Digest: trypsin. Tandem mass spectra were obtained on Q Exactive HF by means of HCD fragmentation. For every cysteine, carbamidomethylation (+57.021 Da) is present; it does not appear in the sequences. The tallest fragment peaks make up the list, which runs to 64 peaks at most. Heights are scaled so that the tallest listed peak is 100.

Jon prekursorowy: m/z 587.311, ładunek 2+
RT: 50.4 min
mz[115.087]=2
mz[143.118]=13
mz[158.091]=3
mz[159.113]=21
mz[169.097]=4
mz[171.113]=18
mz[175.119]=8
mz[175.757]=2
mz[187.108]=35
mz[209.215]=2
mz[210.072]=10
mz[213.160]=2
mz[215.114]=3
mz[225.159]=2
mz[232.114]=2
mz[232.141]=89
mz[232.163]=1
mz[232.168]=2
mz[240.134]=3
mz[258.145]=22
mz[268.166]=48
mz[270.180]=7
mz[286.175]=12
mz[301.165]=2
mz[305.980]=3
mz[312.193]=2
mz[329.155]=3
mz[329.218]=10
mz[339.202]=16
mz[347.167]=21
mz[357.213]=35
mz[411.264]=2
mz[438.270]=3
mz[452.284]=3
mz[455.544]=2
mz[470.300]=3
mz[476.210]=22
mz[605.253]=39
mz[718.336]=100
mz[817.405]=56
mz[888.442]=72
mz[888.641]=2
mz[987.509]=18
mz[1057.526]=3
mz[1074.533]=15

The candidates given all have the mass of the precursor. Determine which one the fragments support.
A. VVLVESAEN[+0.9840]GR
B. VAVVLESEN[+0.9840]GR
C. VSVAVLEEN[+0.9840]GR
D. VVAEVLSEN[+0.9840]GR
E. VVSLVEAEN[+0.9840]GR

Pick C, VSVAVLEEN[+0.9840]GR.

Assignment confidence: 99%
Fragment annotation: {"y6": 718.34, "y2": 232.14, "y8": 888.44, "y7": 817.41, "b3-H2O": 268.17, "y5": 605.25, "b2": 187.11, "b4": 357.21, "y4": 476.21, "internal-SVA": 258.15, "y3": 347.17, "a2": 159.11, "y9": 987.51, "internal-VA": 171.11, "b4-H2O": 339.20, "y10": 1074.53, "internal-VA-CO": 143.12, "b3": 286.18, "a4": 329.22, "y1": 175.12, "internal-VAV": 270.18, "b2-H2O": 169.10, "internal-SVA-H2O": 240.13, "b5-H2O": 438.27, "y2-NH3": 215.11, "y1-NH3": 158.09, "y3-H2O": 329.16, "internal-VL": 213.16}